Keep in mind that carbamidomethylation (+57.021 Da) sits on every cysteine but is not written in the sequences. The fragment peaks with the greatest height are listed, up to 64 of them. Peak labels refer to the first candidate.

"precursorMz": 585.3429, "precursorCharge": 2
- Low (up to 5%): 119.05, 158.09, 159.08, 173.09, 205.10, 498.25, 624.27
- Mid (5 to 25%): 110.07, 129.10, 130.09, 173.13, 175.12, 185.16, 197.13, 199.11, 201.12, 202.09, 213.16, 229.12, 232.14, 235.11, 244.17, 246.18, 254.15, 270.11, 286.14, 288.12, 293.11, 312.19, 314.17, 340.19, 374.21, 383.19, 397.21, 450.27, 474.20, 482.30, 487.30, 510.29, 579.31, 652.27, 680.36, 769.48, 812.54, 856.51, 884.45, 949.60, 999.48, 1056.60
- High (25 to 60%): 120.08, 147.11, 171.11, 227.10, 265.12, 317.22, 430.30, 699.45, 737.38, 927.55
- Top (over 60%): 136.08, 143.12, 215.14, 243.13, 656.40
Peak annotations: y1-H2O = 129.10; y1-NH3 = 130.09; y1 = 147.11; a2 = 215.14; b2 = 243.13; b3 = 314.17; y3 = 317.22; int(LPE) = 340.19; b4-H2O = 383.19; int(PEIG) = 397.21; y4 = 430.30; int(PEIGL) = 510.29; y6 = 656.40; y7 = 769.48; y8 = 856.51; y9 = 927.55; y10 = 1056.60
Candidate sequences: {"IEASLPEIGLK": "firm, 99%"}
Mods: none; Theoretical neutral mass: 1168.6703 Da; Precursor error: +0.8 ppm; Bond coverage: 8 of 10; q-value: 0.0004; Neutral mass: 1168.671 Da; Order not fixed by the main ion series: P6-E7, G9-L10

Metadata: The study covers Spodoptera frugiperda and Trichoplusia ni. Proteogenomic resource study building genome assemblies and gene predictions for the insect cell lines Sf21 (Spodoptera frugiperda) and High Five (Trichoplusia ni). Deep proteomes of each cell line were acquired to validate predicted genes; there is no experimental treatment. The sample: strain: Sf21; material: cells; extract: tryptic peptides, high pH reversed-phase prefractionated; method: MaxQuant Andromeda peak list, HCD FTMS. The protease here was trypsin. Multiply charged fragments may be listed at their singly charged m/z, since the data were charge-deconvoluted.